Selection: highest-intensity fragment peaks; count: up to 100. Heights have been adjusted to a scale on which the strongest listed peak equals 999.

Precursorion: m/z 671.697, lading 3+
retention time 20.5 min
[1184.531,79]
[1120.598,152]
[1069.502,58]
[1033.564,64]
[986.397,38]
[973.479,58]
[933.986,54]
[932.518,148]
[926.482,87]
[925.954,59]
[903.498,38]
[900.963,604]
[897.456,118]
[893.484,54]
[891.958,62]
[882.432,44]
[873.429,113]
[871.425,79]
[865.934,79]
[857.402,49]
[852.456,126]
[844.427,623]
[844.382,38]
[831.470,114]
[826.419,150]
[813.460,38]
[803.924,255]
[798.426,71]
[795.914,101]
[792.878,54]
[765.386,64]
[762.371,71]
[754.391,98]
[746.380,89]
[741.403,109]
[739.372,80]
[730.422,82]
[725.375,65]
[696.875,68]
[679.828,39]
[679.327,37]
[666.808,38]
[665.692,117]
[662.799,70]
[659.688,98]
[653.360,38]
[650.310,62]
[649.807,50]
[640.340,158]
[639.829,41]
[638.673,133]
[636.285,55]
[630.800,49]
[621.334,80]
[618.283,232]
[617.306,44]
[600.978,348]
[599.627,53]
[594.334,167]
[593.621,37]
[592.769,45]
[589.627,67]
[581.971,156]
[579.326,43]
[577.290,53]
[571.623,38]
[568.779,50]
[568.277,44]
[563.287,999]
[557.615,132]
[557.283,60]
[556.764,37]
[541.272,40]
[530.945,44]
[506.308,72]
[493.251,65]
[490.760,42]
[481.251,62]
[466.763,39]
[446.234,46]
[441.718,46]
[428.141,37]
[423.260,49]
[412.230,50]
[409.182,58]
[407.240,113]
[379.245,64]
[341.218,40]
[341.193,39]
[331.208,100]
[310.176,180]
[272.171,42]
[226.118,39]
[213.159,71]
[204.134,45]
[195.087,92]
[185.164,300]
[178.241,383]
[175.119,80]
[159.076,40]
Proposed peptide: VIGHVDSGKSTTTGHLIYK [99%]
Mods: none | Calculated monoisotopic mass: 2012.0691 Da | Share of listed intensity explained: 39% | Cleavages seen: 17 of 18 | Order not fixed by the main ion series: G14-H15
Assigned peaks:
m/z 185.164: a2
m/z 213.159: b2
m/z 310.176: y2
m/z 379.245: a4
m/z 407.240: b4
m/z 409.182: int(GHVD)
m/z 423.260: y3
m/z 466.763: y8++
m/z 490.760: b10++
m/z 506.308: b5
m/z 581.971: y16+++
m/z 600.978: y17+++
m/z 621.334: b6
m/z 638.673: y18+++
m/z 653.360: y12++
m/z 665.692: precursor-H2O+++
m/z 696.875: y13++
m/z 730.422: y6
m/z 739.372: b15++
m/z 754.391: y14++
m/z 765.386: b8
m/z 795.914: b16++
m/z 803.924: y15++
m/z 813.460: y7-H2O
m/z 831.470: y7
m/z 852.456: b17++
m/z 891.958: y17-H2O++
m/z 893.484: b9
m/z 900.963: y17++
m/z 932.518: y8
m/z 933.986: b18++
m/z 1033.564: y9
m/z 1120.598: y10

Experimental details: Derived from Homo sapiens. The protease here was trypsin. MS/MS on Orbitrap Fusion Lumos, fragmentation by HCD.